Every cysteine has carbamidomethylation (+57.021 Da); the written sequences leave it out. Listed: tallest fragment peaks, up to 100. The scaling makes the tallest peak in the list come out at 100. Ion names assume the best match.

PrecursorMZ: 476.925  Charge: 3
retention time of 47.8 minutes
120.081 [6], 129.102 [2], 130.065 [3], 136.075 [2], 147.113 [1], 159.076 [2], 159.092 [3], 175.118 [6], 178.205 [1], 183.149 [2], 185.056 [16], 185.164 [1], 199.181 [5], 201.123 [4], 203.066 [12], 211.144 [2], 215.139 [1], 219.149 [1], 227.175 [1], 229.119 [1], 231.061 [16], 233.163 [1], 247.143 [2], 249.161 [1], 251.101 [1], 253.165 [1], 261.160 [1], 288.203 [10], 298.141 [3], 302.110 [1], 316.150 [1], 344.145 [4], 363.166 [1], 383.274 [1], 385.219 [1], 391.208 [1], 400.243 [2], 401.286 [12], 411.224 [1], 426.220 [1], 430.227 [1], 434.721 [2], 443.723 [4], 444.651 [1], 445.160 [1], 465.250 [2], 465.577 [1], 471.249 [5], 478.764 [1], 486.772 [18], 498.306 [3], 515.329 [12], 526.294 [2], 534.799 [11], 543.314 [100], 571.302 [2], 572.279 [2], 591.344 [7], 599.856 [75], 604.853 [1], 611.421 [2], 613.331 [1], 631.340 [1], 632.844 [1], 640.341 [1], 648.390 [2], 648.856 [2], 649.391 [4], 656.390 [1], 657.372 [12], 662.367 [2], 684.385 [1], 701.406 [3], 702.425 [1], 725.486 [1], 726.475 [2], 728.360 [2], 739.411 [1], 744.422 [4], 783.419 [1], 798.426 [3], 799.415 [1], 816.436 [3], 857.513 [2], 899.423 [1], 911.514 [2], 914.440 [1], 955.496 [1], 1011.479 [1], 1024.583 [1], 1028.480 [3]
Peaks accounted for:
  175.12 y1 +R
  288.20 y2 +I
  401.29 y3 +L
  515.33 y4 +N
  701.41 y5 +W
  816.44 y6 +D
  486.77 y7++ +R
  543.31 y8++ +L
  599.86 y9++ +I
  400.24 y9+++
  657.37 y10++ +D
  231.06 b2 +DD
  344.15 b3 +I
  613.33 b5 +LR
  728.36 b6 +D
  914.44 b7 +W
  1028.48 b8 +N
  383.27 y3-H2O
  498.31 y4-NH3
  684.39 y5-NH3
  798.43 y6-H2O
  799.42 y6-NH3
  534.80 y8-NH3++
  591.34 y9-NH3++
  648.86 y10-NH3++
  203.07 a2
  316.15 a3
  471.25 parent-NH3+++
  199.18 int(IL-CO)
  201.12 int(DI-CO)
  227.18 int(IL)
  229.12 int(DI)
  385.22 int(LRD)
  571.30 int(LRDW)
  159.09 imm(W)
Sequences that fit:
1. DDILRDWNLIR: 99%
Modified residues: none
Theoretical neutral mass: 1427.7521 Da
Observed mass: 1427.753 Da

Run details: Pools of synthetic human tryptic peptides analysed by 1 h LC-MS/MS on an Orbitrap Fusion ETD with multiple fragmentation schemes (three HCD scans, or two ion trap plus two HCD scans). Recorded for this sample: run type: standard. The data were collected using HCD fragmentation. No biological sample was used; the peptides were synthesised.